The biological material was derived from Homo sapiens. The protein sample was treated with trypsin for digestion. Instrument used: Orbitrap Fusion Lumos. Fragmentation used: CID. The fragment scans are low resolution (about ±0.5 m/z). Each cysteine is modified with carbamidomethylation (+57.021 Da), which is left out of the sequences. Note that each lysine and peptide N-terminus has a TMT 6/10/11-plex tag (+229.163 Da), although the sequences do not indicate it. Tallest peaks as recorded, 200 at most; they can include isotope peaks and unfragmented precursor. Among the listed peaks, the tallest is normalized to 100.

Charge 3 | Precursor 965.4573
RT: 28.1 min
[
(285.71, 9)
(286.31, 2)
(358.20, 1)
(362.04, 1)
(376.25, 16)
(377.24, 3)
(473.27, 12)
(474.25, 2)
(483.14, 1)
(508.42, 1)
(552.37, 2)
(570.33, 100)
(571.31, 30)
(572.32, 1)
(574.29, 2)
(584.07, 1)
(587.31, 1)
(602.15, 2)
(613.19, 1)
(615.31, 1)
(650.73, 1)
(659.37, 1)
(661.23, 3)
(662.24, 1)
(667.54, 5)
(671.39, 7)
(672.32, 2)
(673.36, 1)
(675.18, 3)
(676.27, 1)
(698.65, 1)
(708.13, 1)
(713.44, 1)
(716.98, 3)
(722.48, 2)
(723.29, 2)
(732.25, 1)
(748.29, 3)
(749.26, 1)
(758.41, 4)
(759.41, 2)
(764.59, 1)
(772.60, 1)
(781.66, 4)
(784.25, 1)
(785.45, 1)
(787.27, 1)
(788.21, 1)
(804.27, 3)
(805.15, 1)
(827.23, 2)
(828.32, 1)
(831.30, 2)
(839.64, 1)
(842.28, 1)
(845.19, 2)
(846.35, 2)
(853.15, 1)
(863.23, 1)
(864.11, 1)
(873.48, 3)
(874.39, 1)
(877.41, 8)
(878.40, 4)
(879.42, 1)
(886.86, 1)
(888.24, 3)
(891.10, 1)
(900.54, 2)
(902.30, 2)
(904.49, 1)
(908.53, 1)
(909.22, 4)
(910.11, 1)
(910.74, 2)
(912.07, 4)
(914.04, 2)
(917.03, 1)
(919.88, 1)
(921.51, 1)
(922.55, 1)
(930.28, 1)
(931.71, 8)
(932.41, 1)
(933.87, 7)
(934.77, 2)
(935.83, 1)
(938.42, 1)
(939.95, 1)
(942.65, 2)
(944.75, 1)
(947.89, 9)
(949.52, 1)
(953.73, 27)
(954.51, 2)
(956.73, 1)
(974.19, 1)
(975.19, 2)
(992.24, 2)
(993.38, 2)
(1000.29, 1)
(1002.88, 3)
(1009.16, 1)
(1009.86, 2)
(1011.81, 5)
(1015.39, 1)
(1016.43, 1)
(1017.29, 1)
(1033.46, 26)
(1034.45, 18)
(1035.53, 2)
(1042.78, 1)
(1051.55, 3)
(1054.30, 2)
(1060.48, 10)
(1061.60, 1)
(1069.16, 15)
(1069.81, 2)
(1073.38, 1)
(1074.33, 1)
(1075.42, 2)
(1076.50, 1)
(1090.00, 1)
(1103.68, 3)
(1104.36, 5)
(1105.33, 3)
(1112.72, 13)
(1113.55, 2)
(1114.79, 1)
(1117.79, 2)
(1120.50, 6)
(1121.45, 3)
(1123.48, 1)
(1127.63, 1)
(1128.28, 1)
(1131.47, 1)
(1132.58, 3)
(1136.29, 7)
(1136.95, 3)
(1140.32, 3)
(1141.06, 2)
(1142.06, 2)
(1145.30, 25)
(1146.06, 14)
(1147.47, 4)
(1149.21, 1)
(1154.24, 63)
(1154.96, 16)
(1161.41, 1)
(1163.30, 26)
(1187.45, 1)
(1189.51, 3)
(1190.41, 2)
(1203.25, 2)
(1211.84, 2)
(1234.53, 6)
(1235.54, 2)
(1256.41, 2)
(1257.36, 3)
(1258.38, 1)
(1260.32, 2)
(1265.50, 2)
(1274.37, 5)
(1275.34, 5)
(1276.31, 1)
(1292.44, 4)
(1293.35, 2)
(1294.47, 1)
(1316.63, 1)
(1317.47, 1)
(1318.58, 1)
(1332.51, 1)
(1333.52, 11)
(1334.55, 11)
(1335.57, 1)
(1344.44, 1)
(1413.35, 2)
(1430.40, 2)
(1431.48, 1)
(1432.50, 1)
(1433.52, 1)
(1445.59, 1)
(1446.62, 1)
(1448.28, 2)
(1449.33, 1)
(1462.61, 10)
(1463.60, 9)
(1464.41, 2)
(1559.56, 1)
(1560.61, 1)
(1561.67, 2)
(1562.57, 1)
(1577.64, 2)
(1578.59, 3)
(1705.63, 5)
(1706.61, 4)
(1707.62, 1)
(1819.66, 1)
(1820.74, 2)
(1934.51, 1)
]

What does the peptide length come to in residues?
23 residues long.

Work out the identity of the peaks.
285.71 y3++, 376.25 y1, 377.24 y1 isotope, 473.27 y2 or b2, 570.33 y3, 571.31 y3 isotope, 574.29 b3, 661.23 b4, 662.24 b4 isotope, 671.39 y4, 672.32 y4 isotope, 716.98 y11++, 748.29 b5, 749.26 b5 isotope, 758.41 y5, 759.41 y5 isotope, 873.48 y6, 874.39 y6 isotope, 877.41 b6, 878.40 b6 isotope, 931.71 y15++, 1033.46 b8, 1034.45 b8 isotope, 1069.16 b18++, 1112.72 b19++, 1120.50 b9, 1121.45 b9 isotope, 1154.24 b20-H2O++, 1163.30 b20++, 1189.51 y9, 1190.41 y9 isotope, 1234.53 b10, 1235.54 b10 isotope, 1333.52 b11, 1334.55 b11 isotope, 1462.61 b12, 1463.60 b12 isotope, 1577.64 b13, 1578.59 b13 isotope, 1705.63 b14, 1706.61 b14 isotope

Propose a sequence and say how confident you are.
QDTSSEGVSNVEDQNDSDSTPPK
Chance of being right: 99%
Other candidates: none found

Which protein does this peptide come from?
Zinc finger E-box-binding homeobox 1 (ZEB1, P37275), residues 871 to 893.